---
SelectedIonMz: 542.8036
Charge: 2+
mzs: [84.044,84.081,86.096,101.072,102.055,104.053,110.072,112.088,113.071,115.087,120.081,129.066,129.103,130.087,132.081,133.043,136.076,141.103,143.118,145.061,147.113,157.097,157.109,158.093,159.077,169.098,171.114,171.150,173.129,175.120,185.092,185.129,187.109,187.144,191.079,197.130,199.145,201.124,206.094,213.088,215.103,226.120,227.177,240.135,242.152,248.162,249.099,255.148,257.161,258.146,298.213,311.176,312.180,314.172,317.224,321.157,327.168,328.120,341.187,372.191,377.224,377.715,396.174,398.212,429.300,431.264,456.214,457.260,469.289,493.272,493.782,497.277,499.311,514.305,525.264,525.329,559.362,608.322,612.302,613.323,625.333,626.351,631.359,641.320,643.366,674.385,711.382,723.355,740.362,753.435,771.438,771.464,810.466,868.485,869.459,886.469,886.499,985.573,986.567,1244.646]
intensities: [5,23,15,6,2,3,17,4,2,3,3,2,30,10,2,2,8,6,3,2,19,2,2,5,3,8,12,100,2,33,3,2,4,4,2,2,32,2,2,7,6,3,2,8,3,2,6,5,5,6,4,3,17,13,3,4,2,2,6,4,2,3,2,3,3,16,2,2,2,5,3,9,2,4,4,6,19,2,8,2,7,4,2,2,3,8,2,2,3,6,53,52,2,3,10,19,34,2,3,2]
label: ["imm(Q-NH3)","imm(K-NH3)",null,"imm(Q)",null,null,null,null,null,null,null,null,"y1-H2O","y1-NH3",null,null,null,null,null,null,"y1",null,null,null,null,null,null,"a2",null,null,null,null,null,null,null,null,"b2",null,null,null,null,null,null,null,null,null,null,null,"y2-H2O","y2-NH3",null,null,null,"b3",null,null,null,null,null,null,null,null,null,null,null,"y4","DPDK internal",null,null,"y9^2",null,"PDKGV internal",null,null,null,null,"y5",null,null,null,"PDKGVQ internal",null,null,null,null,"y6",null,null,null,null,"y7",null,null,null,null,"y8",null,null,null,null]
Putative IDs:
1) VVDPDKGVQK (99%)
Mods: none
Elemental formula: C47H81N13O16
Theoretical neutral mass: 1083.5924 Da
Precursor error: +0.2 ppm
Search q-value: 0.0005
Protein: Bifunctional IPC transferase and DIPP synthase (spsI2, A0ABY3YVY7)
Termini: one end was not made by the enzyme

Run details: The analysed material came from Streptomyces rimosus subsp. rimosus. Sample details: material: cells. Digestion: trypsin. MS instrument: Q Exactive HF. Charge deconvolution was applied to those fragments whose charge was readable.